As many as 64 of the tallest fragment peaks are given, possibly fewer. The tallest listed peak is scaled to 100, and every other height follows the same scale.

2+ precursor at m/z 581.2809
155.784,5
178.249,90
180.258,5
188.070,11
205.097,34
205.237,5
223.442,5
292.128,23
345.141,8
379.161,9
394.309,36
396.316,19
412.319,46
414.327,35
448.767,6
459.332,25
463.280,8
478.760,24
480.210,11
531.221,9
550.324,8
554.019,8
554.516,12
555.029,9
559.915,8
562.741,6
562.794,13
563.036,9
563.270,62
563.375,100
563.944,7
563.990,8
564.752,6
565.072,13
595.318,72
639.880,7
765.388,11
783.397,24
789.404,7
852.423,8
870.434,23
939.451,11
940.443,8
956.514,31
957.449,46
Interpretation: GSSHLISTSSW
Confidence: 0.99
Modifications: none; Molecular formula: C50H76N14O18; Precursor error: +0.9 ppm; Protein match: Centrosome-associated protein 350 (CEP350, Q5VT06); Residues the ladder does not order: G1-I6
Labelled peaks:
155.784,5 = ?
178.249,90 = ?
180.258,5 = ?
188.070,11 = ?
205.097,34 = y1+
205.237,5 = ?
223.442,5 = ?
292.128,23 = y2+
345.141,8 = ?
379.161,9 = y3+
394.309,36 = ?
396.316,19 = ?
412.319,46 = ?
414.327,35 = ?
448.767,6 = ?
459.332,25 = ?
463.280,8 = ?
478.760,24 = ?
480.210,11 = y4+
531.221,9 = ?
550.324,8 = ?
554.019,8 = ?
554.516,12 = ?
555.029,9 = ?
559.915,8 = ?
562.741,6 = ?
562.794,13 = ?
563.036,9 = ?
563.270,62 = ?
563.375,100 = ?
563.944,7 = ?
563.990,8 = ?
564.752,6 = ?
565.072,13 = ?
595.318,72 = b6+
639.880,7 = ?
765.388,11 = b8-H2O+
783.397,24 = b8+
789.404,7 = ?
852.423,8 = b9-H2O+
870.434,23 = b9+
939.451,11 = b10-H2O+
940.443,8 = ?
956.514,31 = ?
957.449,46 = ?

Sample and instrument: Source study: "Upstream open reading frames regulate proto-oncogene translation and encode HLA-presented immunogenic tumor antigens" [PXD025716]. Material from Homo sapiens was analysed. HLA class I immunoaffinity purification with pan-HLA antibody W6/32 from CD34-enriched progenitor cells; peptides separated on 25 cm PepMap nano-LC column, 90 min gradient, Orbitrap Fusion Lumos, data-dependent top-speed CID, m/z 400–650. Sample details: material: CD34-enriched hematopoietic progenitor cells from mobilized blood; clinical group: benign (no hematological malignancy); extract: HLA class I peptides (W6/32 immunoaffinity); method: nano-LC-MS/MS, Orbitrap Fusion Lumos, CID, positive. The workflow contained no protease digestion step. Peptides were fragmented with CID.